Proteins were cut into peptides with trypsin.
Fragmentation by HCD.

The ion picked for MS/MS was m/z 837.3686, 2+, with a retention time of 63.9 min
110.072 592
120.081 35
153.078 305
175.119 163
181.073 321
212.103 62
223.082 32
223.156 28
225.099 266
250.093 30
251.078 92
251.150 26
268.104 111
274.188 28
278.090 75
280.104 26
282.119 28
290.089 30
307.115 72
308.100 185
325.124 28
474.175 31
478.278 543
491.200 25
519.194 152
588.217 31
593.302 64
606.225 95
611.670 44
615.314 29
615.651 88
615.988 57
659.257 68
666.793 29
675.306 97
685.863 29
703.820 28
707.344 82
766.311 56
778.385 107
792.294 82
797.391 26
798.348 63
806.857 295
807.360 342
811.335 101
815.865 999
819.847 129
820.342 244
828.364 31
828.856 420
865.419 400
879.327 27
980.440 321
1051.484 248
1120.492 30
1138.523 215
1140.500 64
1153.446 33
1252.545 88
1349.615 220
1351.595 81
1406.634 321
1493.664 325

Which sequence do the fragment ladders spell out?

The precursor has m/z 837.3686 and charge 2+, which gives a neutral mass of 1672.723 Da.

y series, read from the C-terminus, beginning at water plus a proton (19.018):
y1 175.119: +156.101 = R
y2 274.188: +99.069 = V
y4 478.278: +204.090 = a gap that fits F + G (order open)
y5 593.302: +115.024 = D
y6 707.344: +114.042 = N
y7 778.385: +71.041 = A
y8 865.419: +87.034 = S
y9 980.440: +115.021 = D
y10 1051.484: +71.044 = A
y11 1138.523: +87.039 = S
y13 1349.615: +211.092 = a gap that fits N + P (order open)
y14 1406.634: +57.019 = G
y15 1493.664: +87.030 = S
From: last y ion; to: whole peptide (MH+); difference: 180.07 = H with the terminal +43.01

b series, N-terminal residue first, counted from a proton (1.007):
b1 181.073: +180.066 = H with the terminal +43.01
b2 268.104: +87.031 = S
b3 325.124: +57.020 = G

Together the steps give [+43.0058]-HSG{211.092}SADSAND{204.090}VR, with each open stretch written as its mass.

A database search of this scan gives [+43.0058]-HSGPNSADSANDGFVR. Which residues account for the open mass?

- PN: calculated 211.096, observed 211.092
- GF: calculated 204.090, observed 204.090
Its calculated mass is 1672.719 Da, and the precursor gives 1672.723.

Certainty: 99%
Labelled peaks: 110.07 is imm(H), 120.08 is imm(F), 153.08 is a1, 175.12 is y1, 181.07 is b1, 212.10 is internal PN, 250.09 is b2-H2O, 268.10 is b2, 274.19 is y2, 307.12 is b3-H2O, 325.12 is b3, 478.28 is y4, 519.19 is b5-NH3, 593.30 is y5, 606.23 is b6-NH3, 666.79 is y13-NH3²⁺, 675.31 is y13²⁺, 703.82 is y14²⁺, 707.34 is y6, 778.39 is y7, 792.29 is b8-NH3, 828.36 is prec-H2O²⁺, 828.86 is prec-NH3²⁺, 865.42 is y8, 879.33 is b9-NH3, 980.44 is y9, 1051.48 is y10, 1120.49 is y11-H2O, 1138.52 is y11, 1252.55 is y12, 1349.62 is y13, 1406.63 is y14, 1493.66 is y15